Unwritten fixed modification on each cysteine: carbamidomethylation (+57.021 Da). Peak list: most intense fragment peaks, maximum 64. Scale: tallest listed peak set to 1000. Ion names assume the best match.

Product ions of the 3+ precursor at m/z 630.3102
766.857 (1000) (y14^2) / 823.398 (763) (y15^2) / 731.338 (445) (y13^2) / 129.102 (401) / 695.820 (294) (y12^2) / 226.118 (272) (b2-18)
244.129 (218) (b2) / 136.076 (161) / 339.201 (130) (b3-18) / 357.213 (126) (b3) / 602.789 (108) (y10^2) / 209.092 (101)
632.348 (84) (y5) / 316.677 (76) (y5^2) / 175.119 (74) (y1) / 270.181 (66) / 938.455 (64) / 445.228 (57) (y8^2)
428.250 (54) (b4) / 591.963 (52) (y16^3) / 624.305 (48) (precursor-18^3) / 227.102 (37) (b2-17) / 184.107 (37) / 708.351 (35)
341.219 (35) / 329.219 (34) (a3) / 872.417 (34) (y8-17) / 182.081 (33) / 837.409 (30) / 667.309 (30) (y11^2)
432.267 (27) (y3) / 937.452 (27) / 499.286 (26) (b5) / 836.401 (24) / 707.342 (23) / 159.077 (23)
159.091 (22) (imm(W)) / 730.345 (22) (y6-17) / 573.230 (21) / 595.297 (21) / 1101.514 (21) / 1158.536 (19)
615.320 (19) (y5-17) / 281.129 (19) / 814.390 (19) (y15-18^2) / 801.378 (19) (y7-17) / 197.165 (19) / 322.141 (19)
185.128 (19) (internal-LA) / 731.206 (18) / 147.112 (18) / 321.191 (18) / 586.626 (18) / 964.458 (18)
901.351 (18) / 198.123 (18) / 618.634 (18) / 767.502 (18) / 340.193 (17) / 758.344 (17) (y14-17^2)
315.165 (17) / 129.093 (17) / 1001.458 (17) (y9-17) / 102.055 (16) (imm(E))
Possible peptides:
1) DKLAAGEWEAADAETRR, secure, 99%
Modifications: none
Formula: C79H125N25O29
Calculated mass: 1887.9075 Da
Precursor mass error: +0.7 ppm
Share of listed intensity explained: 75%
Backbone bonds with an ion: 11 of 16
Observed mass: 1887.909 Da

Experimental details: This sample is of Marchantia polymorpha origin. Conditions of this sample: run type: fraction series; material: thallus with rhizoids; pooled conditions: Tak-1, Tak-2, Mpfer-1, Mpmri-1; extract: strong cation exchange fractionation; fraction: SCX fraction 8. Digestion protease: trypsin. Instrument and fragmentation method: Q Exactive Plus, HCD.